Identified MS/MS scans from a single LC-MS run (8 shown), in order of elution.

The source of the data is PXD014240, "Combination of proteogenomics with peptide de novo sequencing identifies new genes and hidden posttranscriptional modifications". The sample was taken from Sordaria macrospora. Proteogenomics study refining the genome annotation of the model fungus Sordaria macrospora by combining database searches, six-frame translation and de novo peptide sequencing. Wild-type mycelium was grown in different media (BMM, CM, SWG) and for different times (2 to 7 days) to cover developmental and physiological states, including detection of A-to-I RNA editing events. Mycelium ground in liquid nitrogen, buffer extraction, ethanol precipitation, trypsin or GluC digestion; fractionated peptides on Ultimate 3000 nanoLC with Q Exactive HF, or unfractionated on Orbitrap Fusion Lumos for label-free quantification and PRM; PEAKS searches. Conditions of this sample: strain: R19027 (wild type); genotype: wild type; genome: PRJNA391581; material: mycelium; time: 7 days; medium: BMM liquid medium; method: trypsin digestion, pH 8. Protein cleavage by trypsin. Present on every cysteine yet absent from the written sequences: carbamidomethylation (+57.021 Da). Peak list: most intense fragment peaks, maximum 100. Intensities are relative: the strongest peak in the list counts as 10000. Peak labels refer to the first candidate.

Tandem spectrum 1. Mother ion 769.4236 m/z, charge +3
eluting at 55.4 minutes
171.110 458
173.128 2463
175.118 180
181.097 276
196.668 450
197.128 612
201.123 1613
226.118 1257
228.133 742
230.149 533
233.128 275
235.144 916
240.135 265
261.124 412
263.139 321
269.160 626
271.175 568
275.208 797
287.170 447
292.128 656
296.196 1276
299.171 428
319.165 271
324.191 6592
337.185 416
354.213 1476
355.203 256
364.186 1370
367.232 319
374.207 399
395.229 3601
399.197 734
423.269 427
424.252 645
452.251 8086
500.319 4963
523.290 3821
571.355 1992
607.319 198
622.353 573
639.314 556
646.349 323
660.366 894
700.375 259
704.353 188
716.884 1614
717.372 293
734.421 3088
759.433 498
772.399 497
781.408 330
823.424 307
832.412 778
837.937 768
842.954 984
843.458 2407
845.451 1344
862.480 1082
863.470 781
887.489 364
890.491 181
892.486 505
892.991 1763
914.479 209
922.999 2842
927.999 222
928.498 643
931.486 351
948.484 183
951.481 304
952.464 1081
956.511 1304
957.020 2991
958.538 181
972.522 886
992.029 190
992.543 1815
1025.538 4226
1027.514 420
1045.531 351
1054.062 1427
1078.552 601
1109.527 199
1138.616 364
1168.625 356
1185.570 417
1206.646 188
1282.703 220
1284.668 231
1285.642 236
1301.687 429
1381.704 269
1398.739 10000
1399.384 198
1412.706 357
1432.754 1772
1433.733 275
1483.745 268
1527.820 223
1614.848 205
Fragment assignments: 275.208 = y2, 500.319 = y4, 571.355 = y5, 734.421 = y6, 862.480 = y7, 1025.538 = y8, 1138.616 = y9, 1301.687 = y10, 1398.739 = y11, 842.954 = y14^2, 892.486 = y15^2, 927.999 = y16^2, 956.511 = y17^2, 992.029 = y18^2, 324.191 = b3, 395.229 = b4, 452.251 = b5, 523.290 = b6, 622.353 = b7, 1168.625 = b12, 845.451 = y7-NH3, 1284.668 = y10-NH3, 1381.704 = y11-NH3, 197.128 = a2, 296.196 = a3, 367.232 = a4, 424.252 = a5, 226.118 = PQ internal, 228.133 = VAG internal, 230.149 = TK internal, 233.128 = PY-CO internal, 261.124 = PY internal, 269.160 = GTK-H2O internal, 287.170 = GTK internal, 292.128 = YQ internal, 299.171 = VAGA internal, 354.213 = PQK internal, 374.207 = PYI internal
Putative peptide: [Gln->pyro-Glu]-QIVAGAVGTKPYIYQYAPQKK
Match probability: 99%
Elemental formula: C109H168N26O29
Intensity explained: 60%
Protein: Survival factor 1 (SMACR_01812, A0A8S9A091)
Organism: Sordaria macrospora

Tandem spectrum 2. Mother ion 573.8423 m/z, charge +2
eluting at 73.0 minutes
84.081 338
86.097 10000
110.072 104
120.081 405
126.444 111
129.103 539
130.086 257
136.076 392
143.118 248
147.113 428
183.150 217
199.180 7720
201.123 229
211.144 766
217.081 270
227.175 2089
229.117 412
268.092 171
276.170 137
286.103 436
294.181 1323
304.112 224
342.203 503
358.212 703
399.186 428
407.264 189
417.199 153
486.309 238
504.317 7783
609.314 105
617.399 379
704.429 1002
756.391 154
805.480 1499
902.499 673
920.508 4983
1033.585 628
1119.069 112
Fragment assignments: 147.113 = y1, 294.181 = y2, 407.264 = y3, 504.317 = y4, 617.399 = y5, 704.429 = y6, 805.480 = y7, 920.508 = y8, 1033.585 = y9, 227.175 = b2, 342.203 = b3, 129.103 = y1-H2O, 130.086 = y1-NH3, 276.170 = y2-H2O, 486.309 = y4-H2O, 902.499 = y8-H2O, 199.180 = a2, 183.150 = IP-CO internal, 201.123 = SI internal, 211.144 = IP internal, 217.081 = DT internal, 229.117 = LD internal, 286.103 = DTS-H2O internal, 304.112 = DTS internal, 358.212 = PLF internal, 417.199 = LDTS internal, 84.081 = K-NH3 immonium, 86.097 = L/I immonium, 120.081 = F immonium
Putative peptide: LLDTSIPLFK
Match probability: 99%
Elemental formula: C55H91N11O15
Intensity explained: 96%
Protein: Deoxyhypusine hydroxylase (LIA1, A0A8S9A426)
Organism: Sordaria macrospora

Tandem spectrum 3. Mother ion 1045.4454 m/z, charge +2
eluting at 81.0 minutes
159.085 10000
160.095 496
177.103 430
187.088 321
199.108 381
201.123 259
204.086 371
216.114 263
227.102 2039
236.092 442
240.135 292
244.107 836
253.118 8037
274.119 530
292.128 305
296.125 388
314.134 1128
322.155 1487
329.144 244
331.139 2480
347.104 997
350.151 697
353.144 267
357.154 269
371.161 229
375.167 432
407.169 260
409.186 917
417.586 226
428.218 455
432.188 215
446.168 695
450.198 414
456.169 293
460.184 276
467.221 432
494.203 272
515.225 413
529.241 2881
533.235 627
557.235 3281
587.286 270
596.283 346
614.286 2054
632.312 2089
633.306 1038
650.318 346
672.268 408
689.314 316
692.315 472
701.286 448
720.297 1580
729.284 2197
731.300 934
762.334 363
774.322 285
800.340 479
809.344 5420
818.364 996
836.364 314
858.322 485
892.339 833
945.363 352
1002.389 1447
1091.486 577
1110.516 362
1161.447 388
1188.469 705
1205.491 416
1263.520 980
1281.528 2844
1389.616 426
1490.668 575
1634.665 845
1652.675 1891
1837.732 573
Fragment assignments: 253.118 = y2, 809.344 = y7, 292.128 = b3, 450.198 = b5, 650.318 = b7, 836.364 = b9, 1281.528 = b13, 187.088 = b2-H2O, 274.119 = b3-H2O, 375.167 = b4-H2O, 432.188 = b5-H2O, 533.235 = b6-H2O, 632.312 = b7-H2O, 689.314 = b8-H2O, 818.364 = b9-H2O, 1091.486 = b11-H2O, 1263.520 = b13-H2O, 177.103 = a2, 296.125 = PES-H2O internal, 314.134 = PES internal, 331.139 = SGW internal, 347.104 = GEC internal, 407.169 = GWY internal, 446.168 = VGEC internal, 460.184 = GECL internal, 494.203 = SGWY internal, 557.235 = PESGW internal, 720.297 = PESGWY internal
Putative peptide: GFSTGTVGECLGDPESGWYA
Match probability: 90%
Elemental formula: C91H128N22O33S
Intensity explained: 46%
Protein: NodB homology domain-containing protein (SMACR_07866, A0A8S8ZJE6)
Organism: Sordaria macrospora

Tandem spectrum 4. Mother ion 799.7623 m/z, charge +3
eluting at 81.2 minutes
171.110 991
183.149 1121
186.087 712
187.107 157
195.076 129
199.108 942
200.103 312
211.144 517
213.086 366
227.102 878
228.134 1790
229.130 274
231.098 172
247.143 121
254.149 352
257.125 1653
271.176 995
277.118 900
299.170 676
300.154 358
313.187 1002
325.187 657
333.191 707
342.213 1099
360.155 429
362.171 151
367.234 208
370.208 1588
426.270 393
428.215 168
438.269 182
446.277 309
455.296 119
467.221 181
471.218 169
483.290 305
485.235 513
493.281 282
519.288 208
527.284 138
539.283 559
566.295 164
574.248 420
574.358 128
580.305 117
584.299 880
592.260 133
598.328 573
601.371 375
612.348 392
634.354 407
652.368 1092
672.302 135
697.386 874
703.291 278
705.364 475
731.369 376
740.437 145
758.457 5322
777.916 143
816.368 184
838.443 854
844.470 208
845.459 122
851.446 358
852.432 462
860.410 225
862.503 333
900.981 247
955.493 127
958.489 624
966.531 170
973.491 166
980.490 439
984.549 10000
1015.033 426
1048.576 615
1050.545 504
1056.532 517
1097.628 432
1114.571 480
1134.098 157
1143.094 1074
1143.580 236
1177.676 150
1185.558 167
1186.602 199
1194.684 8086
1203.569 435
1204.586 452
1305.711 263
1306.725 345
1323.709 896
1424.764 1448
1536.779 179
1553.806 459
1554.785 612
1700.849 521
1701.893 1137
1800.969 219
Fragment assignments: 333.191 = y2, 446.277 = y3, 758.457 = y6, 984.549 = y8, 1097.628 = y9, 1194.684 = y10, 1323.709 = y11, 1424.764 = y12, 1553.806 = y13, 171.110 = b2, 228.134 = b3, 299.170 = b4, 370.208 = b5, 483.290 = b6, 598.328 = b7, 697.386 = b8, 844.470 = b9, 973.491 = b10, 1203.569 = b12, 740.437 = y6-H2O, 966.531 = y8-H2O, 1177.676 = y10-NH3, 1305.711 = y11-H2O, 1306.725 = y11-NH3, 1536.779 = y13-NH3, 1134.098 = y21-NH3^2, 580.305 = b7-H2O, 955.493 = b10-H2O, 1056.532 = b11-H2O, 1185.558 = b12-H2O, 271.176 = a4, 342.213 = a5, 455.296 = a6, 183.149 = PL-CO internal, 199.108 = EP-CO internal, 200.103 = GAA internal, 211.144 = PL internal, 213.086 = ET-H2O internal, 227.102 = EP internal, 231.098 = ET internal, 247.143 = VF internal, 277.118 = FE internal, 300.154 = ALD internal, 313.187 = PSK internal, 362.171 = DVF internal, 426.270 = PSKL internal, 539.283 = PEPSK internal, 612.348 = PSKLW internal, 652.368 = PEPSKL internal
Putative peptide: IGGAALDVFETEPLPEPSKLWK
Match probability: 99%
Elemental formula: C112H173N25O33
Intensity explained: 70%
Protein: D-isomer specific 2-hydroxyacid dehydrogenase NAD-binding domain-containing protein (SMACR_09303, A0A8S8ZUD4)
Organism: Sordaria macrospora
Likely also present: ANAGEFVVQGADCVQFWTGSVR [z=3] - 186.087 = b2, 257.125 = b3, 519.288 = y5, 705.364 = y6, 852.432 = y7, 980.490 = y8

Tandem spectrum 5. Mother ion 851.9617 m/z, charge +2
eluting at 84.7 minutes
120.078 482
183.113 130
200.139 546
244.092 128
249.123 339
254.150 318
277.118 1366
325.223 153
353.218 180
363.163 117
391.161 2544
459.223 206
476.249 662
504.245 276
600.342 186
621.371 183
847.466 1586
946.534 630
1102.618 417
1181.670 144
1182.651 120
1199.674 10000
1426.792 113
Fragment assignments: 621.371 = y5, 847.466 = y7, 946.534 = y8, 1102.618 = y10, 1199.674 = y11, 600.342 = y11^2, 1426.792 = y13, 277.118 = b2, 391.161 = b3, 504.245 = b4, 1181.670 = y11-H2O, 1182.651 = y11-NH3, 249.123 = a2, 363.163 = a3, 476.249 = a4, 244.092 = EN internal, 254.150 = PGV internal, 353.218 = PGVV internal
Putative peptide: FENIPGVVPELSFVR
Match probability: 99%
Elemental formula: C80H123N19O22
Intensity explained: 93%
Protein: Phosphoinositide phospholipase C (SMACR_07075, A0A8S8ZLH2)
Organism: Sordaria macrospora

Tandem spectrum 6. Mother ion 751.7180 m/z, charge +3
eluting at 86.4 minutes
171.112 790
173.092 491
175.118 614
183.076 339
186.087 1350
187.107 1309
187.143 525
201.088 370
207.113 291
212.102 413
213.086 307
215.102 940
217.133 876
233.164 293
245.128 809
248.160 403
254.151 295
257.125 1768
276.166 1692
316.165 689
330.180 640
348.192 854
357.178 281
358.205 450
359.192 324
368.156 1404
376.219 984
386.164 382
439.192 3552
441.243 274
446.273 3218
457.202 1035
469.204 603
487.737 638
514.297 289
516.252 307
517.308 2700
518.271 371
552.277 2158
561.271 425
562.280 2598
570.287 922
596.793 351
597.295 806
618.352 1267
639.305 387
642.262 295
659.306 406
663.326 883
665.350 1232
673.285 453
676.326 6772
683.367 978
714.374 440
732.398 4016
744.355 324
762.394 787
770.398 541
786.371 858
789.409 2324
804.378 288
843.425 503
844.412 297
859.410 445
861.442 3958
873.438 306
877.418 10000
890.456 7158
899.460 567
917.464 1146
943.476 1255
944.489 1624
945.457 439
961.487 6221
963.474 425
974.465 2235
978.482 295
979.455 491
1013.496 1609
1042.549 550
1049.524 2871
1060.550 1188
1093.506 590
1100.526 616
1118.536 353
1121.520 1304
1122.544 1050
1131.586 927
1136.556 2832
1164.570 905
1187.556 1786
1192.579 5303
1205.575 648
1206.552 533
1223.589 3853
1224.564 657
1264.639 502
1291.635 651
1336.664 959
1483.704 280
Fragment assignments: 175.118 = y1, 276.166 = y2, 446.273 = y4, 517.308 = y5, 618.352 = y6, 732.398 = y7, 861.442 = y8, 1049.524 = y10, 1136.556 = y11, 1223.589 = y12, 1336.664 = y13, 201.088 = b2, 386.164 = b4, 457.202 = b5, 570.287 = b6, 683.367 = b7, 770.398 = b8, 917.464 = b9, 1291.635 = b13, 843.425 = y8-H2O, 844.412 = y8-NH3, 944.489 = y9-H2O, 945.457 = y9-NH3, 516.252 = y10-H2O^2, 1118.536 = y11-H2O, 1205.575 = y12-H2O, 1206.552 = y12-NH3, 890.456 = y17-NH3^2, 183.076 = b2-H2O, 368.156 = b4-H2O, 439.192 = b5-H2O, 552.277 = b6-H2O, 665.350 = b7-H2O, 899.460 = b9-H2O, 173.092 = a2, 171.112 = GL internal, 186.087 = GQ internal, 257.125 = AGQ internal, 330.180 = LSF-H2O internal, 348.192 = LSF internal
Putative peptide: EAGQAILSFLSSSTENTAGLTR
Match probability: 99%
Elemental formula: C95H157N27O36
Intensity explained: 47%
Protein: NADP-dependent oxidoreductase domain-containing protein (SMACR_03933, A0A8S9A1G3)
Organism: Sordaria macrospora
Likely also present: DVFRFPDPFAVATINGEQTK [z=3] - 215.102 = b2, 248.160 = y2, 376.219 = y3, 518.271 = b4, 562.280 = y5, 676.326 = y6, 762.394 = b6, 789.409 = y7, 877.418 = b7, 961.487 = y9, 974.465 = b8, 1192.579 = b10

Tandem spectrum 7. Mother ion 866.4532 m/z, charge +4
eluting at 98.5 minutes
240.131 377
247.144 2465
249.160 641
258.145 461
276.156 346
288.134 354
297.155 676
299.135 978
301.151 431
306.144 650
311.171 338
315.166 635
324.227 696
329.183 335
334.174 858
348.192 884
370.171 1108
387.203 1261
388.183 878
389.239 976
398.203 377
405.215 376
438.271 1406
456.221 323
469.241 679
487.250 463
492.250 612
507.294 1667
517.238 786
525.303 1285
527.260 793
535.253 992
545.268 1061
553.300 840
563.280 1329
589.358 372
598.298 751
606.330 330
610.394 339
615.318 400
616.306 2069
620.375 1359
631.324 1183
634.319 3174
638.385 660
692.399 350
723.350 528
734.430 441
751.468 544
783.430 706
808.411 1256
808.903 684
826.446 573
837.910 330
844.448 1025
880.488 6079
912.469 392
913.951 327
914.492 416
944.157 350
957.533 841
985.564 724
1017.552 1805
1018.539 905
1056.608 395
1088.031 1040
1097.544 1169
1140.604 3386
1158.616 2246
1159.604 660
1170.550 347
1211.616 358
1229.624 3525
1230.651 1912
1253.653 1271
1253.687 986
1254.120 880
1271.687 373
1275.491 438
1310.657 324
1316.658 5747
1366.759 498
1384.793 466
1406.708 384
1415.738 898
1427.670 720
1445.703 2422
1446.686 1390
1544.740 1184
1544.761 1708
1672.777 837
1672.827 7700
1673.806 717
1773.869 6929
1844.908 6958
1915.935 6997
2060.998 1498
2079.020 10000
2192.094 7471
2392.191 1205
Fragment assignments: 276.156 = y2, 389.239 = y3, 589.358 = y5, 783.430 = y7, 880.488 = y8, 1017.552 = y9, 1229.624 = y11, 615.318 = y11^2, 1316.658 = y12, 1445.703 = y13, 723.350 = y13^2, 1544.761 = y14, 808.411 = y15^2, 1672.827 = y16, 1773.869 = y17, 1844.908 = y18, 1915.935 = y19, 2079.020 = y20, 2192.094 = y21, 2392.191 = y23, 1253.653 = y24^2, 247.144 = b2, 334.174 = b3, 405.215 = b4, 492.250 = b5, 563.280 = b6, 634.319 = b7, 844.448 = b9, 957.533 = b10, 1158.616 = b12, 1271.687 = b13, 1384.793 = b14, 258.145 = y2-H2O, 1211.616 = y11-H2O, 1427.670 = y13-H2O, 913.951 = y18-H2O^2, 2060.998 = y20-H2O, 1088.031 = y21-NH3^2, 1406.708 = y27-NH3^2, 387.203 = b4-H2O, 545.268 = b6-H2O, 616.306 = b7-H2O, 826.446 = b9-H2O, 1140.604 = b12-H2O, 1253.687 = b13-H2O, 1366.759 = b14-H2O, 288.134 = FSA-H2O internal, 297.155 = LNS-H2O internal, 301.151 = ASAA internal, 306.144 = FSA internal, 315.166 = LNS internal, 324.227 = PLL internal, 329.183 = TGAV internal, 348.192 = IYA internal, 438.271 = PLLN internal, 525.303 = PLLNS internal, 638.385 = PLLNSI internal
Putative peptide: VFSASAAPLLNSIIYAATGAVESPDHPGHSILEK
Match probability: 99%
Elemental formula: C156H244N40O49
Intensity explained: 78%
Protein: Uncharacterized protein (SMACR_02840, A0A8S8ZV32)
Organism: Sordaria macrospora

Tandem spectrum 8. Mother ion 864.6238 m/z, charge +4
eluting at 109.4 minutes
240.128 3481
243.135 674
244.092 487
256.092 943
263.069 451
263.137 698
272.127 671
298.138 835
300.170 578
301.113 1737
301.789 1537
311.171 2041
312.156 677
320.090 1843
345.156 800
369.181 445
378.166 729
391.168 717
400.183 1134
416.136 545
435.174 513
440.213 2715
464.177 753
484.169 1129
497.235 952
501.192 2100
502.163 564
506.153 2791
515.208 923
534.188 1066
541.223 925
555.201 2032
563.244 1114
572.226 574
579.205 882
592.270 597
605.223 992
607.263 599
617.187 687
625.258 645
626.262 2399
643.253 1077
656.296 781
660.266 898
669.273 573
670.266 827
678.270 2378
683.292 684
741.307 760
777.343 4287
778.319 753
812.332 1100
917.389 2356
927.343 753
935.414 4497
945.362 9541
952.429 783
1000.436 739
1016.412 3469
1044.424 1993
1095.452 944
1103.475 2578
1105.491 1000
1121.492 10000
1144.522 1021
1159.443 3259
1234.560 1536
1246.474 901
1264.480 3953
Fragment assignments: 435.174 = y4, 1264.480 = y13, 263.137 = b2, 378.166 = b3, 563.244 = b5, 678.270 = b6, 777.343 = b7, 935.414 = b9, 1121.492 = b10, 1234.560 = b11, 1246.474 = y13-H2O, 660.266 = b6-H2O, 917.389 = b9-H2O, 1103.475 = b10-H2O, 244.092 = GEG internal, 301.113 = DGQ internal, 311.171 = AAPA internal, 320.090 = GM[Oxidation]D internal, 345.156 = SAW internal, 400.183 = GQDV internal, 440.213 = PAAAE internal, 464.177 = YDGQ internal, 497.235 = PAAAEG internal
Putative peptide: VYDGQDVSAWIESVADNAEAAPAAAEGEGM[Oxidation]DVDS
Match probability: 90%
Elemental formula: C144H215N37O60S
Intensity explained: 45%
Protein: Proteasome subunit alpha type (SMACR_06621, A0A8S8ZIE7)
Organism: Sordaria macrospora